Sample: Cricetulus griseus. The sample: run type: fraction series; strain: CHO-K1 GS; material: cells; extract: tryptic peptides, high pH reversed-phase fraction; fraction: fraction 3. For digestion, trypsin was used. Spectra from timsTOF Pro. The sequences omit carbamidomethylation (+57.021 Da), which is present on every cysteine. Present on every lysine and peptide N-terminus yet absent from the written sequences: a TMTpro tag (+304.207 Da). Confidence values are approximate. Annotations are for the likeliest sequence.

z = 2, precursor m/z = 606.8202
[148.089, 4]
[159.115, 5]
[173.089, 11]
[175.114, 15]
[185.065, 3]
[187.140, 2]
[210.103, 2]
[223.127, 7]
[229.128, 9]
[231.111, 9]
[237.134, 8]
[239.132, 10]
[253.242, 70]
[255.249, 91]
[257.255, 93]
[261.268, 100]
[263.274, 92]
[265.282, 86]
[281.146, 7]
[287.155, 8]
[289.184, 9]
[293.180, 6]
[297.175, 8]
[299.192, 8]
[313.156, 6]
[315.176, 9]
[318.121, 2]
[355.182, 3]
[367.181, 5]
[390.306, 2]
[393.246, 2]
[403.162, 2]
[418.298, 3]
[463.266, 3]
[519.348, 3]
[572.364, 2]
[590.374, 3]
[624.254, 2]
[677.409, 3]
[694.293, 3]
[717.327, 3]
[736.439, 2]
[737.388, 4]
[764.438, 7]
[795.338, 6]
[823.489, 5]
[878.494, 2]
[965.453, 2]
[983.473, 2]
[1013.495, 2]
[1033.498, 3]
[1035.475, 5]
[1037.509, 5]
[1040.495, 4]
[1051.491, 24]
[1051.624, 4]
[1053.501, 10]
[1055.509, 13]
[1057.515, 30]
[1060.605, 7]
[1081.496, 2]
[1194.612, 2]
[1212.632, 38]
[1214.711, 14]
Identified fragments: 694.293 -> y6, 795.338 -> y7, 418.298 -> b1, 519.348 -> b2, 590.374 -> b3, 677.409 -> b4, 764.438 -> b5, 878.494 -> b6, 318.121 -> y2-NH3, 572.364 -> b3-H2O, 390.306 -> a1, 1212.632 -> precursor
Leading candidate: LTASSNCR (probable, 90%)
Modified residues: only the fixed ones
Formula: C42[13C]7H86N14[15N]2O17S
Mass error: +0.4 ppm
Matched intensity: 8%
Bonds covered: 6 of 7
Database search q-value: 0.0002